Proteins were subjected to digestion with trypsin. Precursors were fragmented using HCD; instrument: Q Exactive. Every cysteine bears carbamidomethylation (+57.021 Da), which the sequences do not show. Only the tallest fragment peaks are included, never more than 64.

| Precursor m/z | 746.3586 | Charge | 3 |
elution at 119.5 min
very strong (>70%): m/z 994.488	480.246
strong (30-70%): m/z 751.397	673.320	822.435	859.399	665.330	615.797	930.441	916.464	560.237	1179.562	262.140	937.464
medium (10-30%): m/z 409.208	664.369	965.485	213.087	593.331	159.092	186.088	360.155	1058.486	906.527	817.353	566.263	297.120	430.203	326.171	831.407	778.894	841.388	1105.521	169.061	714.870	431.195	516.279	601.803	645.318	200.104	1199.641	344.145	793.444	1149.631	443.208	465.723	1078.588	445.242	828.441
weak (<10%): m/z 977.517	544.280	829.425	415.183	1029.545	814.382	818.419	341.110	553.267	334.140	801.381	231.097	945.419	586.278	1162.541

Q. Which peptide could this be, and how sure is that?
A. LPDFAEWAQGQGDASAIAFDK, 0.99

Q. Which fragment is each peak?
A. 262.140 -> y2; 409.208 -> y3; 480.246 -> y4; 593.331 -> y5; 664.369 -> y6; 751.397 -> y7; 822.435 -> y8; 937.464 -> y9; 994.488 -> y10; 1179.562 -> y12; 326.171 -> b3; 544.280 -> b5; 673.320 -> b6; 859.399 -> b7; 930.441 -> b8; 1058.486 -> b9; 1105.521 -> y11-NH3; 553.267 -> y11-NH3++; 1162.541 -> y12-NH3; 645.318 -> y13-H2O++; 841.388 -> b7-H2O; 516.279 -> a5; 831.407 -> a7; 186.088 -> internal-QG; 200.104 -> internal-AQ; 213.087 -> internal-PD; 334.140 -> internal-DFA; 360.155 -> internal-PDF; 431.195 -> internal-PDFA; 443.208 -> internal-WAQG; 560.237 -> internal-PDFAE; 159.092 -> W immonium

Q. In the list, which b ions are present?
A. b3, b5, b6, b7, b8 and b9.

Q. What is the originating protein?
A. H2-M alpha (H2-DMa, Q31621), residues 82 to 102.